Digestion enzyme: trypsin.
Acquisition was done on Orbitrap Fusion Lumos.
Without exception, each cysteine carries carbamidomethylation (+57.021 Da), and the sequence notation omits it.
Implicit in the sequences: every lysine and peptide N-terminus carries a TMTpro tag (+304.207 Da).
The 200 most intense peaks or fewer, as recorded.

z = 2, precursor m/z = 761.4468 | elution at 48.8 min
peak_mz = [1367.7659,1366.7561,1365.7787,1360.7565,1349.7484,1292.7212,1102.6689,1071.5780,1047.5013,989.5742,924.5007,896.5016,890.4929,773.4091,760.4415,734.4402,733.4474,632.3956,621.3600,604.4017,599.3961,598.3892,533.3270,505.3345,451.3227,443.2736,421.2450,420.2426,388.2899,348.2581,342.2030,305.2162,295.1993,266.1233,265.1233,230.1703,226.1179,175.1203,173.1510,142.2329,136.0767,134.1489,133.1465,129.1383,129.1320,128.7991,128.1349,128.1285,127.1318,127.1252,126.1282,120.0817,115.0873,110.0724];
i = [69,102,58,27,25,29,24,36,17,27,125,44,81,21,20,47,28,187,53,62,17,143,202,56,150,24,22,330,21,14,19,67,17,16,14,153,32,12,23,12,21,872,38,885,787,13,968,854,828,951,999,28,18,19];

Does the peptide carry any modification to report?
Nope.

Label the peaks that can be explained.
y1 = 451.3227; y2 = 598.3892; y4 = 890.4929; y5 = 989.5742; b1 = 420.2426; b2 = 533.3270; b3 = 632.3956; b5 = 924.5007; b6 = 1071.5780; a2 = 505.3345; a3 = 604.4017; a5 = 896.5016; internal-LVE = 342.2030; Imm-F = 120.0817; Imm-Y = 136.0767; cleaved tag = 305.2162; tag reporter = 126.1282; tag reporter = 127.1252; tag reporter = 127.1318; tag reporter = 128.1285; tag reporter = 128.1349; tag reporter = 129.1320; tag reporter = 129.1383; tag reporter = 133.1465; tag reporter = 134.1489; b1 isotope = 421.2450; y2 isotope = 599.3961

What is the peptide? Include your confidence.
DLVEYFK, probability 95%

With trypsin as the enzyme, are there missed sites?
The peptide contains none.

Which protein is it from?
Atlastin-2 (Atl2, Q6PA06), residues 351 to 357.

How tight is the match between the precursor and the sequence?
The deviation from the calculated m/z of 761.4441 is +3.6 ppm.

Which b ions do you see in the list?
b1, b2, b3, b5 and b6.